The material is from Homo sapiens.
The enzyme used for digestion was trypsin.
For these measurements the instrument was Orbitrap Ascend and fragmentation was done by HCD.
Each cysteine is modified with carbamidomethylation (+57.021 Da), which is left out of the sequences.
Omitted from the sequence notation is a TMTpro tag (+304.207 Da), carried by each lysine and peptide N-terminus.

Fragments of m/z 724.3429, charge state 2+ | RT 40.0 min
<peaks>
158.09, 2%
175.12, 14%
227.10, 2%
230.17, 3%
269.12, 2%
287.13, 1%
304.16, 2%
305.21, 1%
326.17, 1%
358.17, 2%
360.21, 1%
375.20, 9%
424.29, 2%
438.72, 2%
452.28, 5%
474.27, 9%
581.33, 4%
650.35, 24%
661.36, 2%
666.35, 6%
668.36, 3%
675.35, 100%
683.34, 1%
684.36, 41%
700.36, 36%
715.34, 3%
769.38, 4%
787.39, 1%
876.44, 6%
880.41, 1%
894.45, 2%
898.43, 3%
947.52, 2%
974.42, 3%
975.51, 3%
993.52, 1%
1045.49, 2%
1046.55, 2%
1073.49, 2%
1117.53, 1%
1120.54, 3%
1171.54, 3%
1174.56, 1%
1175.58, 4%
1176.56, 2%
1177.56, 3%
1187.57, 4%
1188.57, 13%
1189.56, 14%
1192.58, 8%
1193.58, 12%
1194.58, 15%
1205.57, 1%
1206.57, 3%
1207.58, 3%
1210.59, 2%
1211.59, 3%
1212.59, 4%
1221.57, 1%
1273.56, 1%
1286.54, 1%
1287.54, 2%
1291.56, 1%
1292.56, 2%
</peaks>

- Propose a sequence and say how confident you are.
  FES(+79.97)PEVAER - 0.99

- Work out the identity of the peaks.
  - 175.12: y1
- 304.16: y2
- 375.20: y3
- 474.27: y4
- 700.36: y6
- 452.28: b1
- 581.33: b2
- 974.42: b5
- 1073.49: b6
- 1273.56: b8
- 158.09: y1-NH3
- 287.13: y2-NH3
- 358.17: y3-NH3
- 683.34: y6-NH3
- 769.38: y7-H3PO4
- 898.43: y8-H3PO4
- 650.35: b3-H3PO4
- 876.44: b5-H3PO4
- 975.51: b6-H3PO4
- 1046.55: b7-H3PO4
- 1175.58: b8-H3PO4
- 424.29: a1
- 1045.49: a6
- 675.35: precursor-H3PO4++
- 715.34: precursor-H2O++
- 227.10: internal PE
- 326.17: internal PEV
- 305.21: cleaved tag

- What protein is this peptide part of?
  Heterogeneous nuclear ribonucleoprotein M (HNRNPM, P52272), residues 699 to 707.

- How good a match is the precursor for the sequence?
  Taking 724.3431 as the calculated m/z, the error equals -0.3 ppm.